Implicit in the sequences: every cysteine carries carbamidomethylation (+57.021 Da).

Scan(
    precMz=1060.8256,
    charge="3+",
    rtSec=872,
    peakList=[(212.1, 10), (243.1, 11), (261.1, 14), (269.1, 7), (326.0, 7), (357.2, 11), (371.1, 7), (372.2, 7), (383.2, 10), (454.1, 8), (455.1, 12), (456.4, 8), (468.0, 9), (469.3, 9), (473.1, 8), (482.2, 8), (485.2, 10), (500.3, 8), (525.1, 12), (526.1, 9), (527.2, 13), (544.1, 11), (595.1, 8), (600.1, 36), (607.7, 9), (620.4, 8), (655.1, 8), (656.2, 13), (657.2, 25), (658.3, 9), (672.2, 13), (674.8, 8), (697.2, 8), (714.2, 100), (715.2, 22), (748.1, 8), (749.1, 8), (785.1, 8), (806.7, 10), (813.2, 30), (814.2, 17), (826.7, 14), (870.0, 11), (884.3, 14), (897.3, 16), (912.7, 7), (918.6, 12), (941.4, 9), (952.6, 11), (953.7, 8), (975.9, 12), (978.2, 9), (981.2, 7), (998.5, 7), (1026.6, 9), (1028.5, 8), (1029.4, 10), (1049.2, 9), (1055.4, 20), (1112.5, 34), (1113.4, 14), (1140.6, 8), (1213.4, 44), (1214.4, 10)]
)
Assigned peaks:
* 261.1 = y2
* 600.1 = y5
* 657.2 = y6
* 714.2 = y7
* 813.2 = y8
* 884.3 = y9
* 941.4 = y10
* 998.5 = y11
* 1055.4 = y12
* 1112.5 = y13
* 1213.4 = y14
* 473.1 = b5
* 544.1 = b6
* 672.2 = b7
* 1028.5 = b10
* 371.1 = y3-H2O
* 485.2 = y4-H2O
* 697.2 = y7-NH3
* 455.1 = b5-H2O
* 527.2 = b6-NH3
* 655.1 = b7-NH3
* 897.3 = b17-H2O(2+) or b9-NH3
* 658.3 = y6 isotope
* 715.2 = y7 isotope
* 814.2 = y8 isotope
* 1113.4 = y13 isotope
* 1214.4 = y14 isotope
Peptide: FGGPNAQNQNQNQNQNGGVTGGGGAVGGPNQNK, 90%
Modifications: none; Formula: C127H198N48O49; Monoisotopic mass: 3179.4477 Da; Precursor error: +2.3 ppm; Explained intensity: 60%; Cleavages seen: 15 of 32; Measured neutral mass: 3179.455 Da

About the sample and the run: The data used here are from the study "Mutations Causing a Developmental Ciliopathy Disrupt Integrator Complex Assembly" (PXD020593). Species listed for the study: Drosophila melanogaster and Homo sapiens. Sample details: strain: S2. The protease here was trypsin. Instrument for these spectra: Orbitrap Fusion. Fragment masses are of low resolution, good to about 0.5 m/z.